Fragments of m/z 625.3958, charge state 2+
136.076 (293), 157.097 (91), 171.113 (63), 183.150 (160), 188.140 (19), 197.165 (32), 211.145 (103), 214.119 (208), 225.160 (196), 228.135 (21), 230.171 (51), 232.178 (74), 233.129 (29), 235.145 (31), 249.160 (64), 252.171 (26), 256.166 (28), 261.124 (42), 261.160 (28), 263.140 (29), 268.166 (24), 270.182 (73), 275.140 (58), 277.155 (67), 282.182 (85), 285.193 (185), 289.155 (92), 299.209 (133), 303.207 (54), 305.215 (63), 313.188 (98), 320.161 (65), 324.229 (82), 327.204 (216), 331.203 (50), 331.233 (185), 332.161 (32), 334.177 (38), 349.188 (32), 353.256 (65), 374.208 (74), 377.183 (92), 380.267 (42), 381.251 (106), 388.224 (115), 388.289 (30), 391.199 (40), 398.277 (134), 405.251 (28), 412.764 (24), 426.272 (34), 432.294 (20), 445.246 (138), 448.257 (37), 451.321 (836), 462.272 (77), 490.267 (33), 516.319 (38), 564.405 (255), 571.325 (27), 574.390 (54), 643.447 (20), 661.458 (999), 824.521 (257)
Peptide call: LGVGVYPIK[TMTpro] - very strong, 99%
PTMs: a TMTpro tag on K9
Calculated monoisotopic mass: 1248.7766 Da
Mass error: +0.3 ppm
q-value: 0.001
Organism: Mus musculus
Measured neutral mass: 1248.777 Da
Explained peaks:
136.076 293 immonium Y
157.097 91 int GV
171.113 63 b(2)+
183.150 160 int PI-CO
188.140 19 n/a
197.165 32 n/a
211.145 103 int PI
214.119 208 int GVG
225.160 196 n/a
228.135 21 n/a
230.171 51 n/a
232.178 74 n/a
233.129 29 int YP-CO
235.145 31 int VY-CO
249.160 64 n/a
252.171 26 b(3)-H2O+
256.166 28 int VGV
261.124 42 int YP
261.160 28 n/a
263.140 29 int VY
268.166 24 n/a
270.182 73 b(3)+
275.140 58 n/a
277.155 67 n/a
282.182 85 n/a
285.193 185 n/a
289.155 92 n/a
299.209 133 a(4)+
303.207 54 n/a
305.215 63 whole tag
313.188 98 int GVGV
320.161 65 int GVY
324.229 82 n/a
327.204 216 b(4)+
331.203 50 n/a
331.233 185 n/a
332.161 32 n/a
334.177 38 n/a
349.188 32 n/a
353.256 65 n/a
374.208 74 int YPI
377.183 92 n/a
380.267 42 n/a
381.251 106 n/a
388.224 115 n/a
388.289 30 n/a
391.199 40 n/a
398.277 134 a(5)+
405.251 28 n/a
412.764 24 y(4)++
426.272 34 b(5)+
432.294 20 n/a
445.246 138 n/a
448.257 37 n/a
451.321 836 y(1)+
462.272 77 n/a
490.267 33 n/a
516.319 38 n/a
564.405 255 y(2)+
571.325 27 b(6)-H2O+
574.390 54 n/a
643.447 20 y(3)-H2O+
661.458 999 y(3)+
824.521 257 y(4)+

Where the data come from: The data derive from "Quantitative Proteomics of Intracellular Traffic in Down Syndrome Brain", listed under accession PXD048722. Taxonomy: Mus musculus. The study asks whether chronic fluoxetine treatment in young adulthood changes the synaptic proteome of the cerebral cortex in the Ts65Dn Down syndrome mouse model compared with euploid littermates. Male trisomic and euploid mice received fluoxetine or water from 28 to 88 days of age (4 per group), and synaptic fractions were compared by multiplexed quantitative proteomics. The sample: strain: Ts65Dn x B6C3F1 offspring; material: cerebral cortex synaptic fraction; extract: Triton-insoluble synaptic fraction. The sample was digested using trypsin. Instrument = Orbitrap Fusion.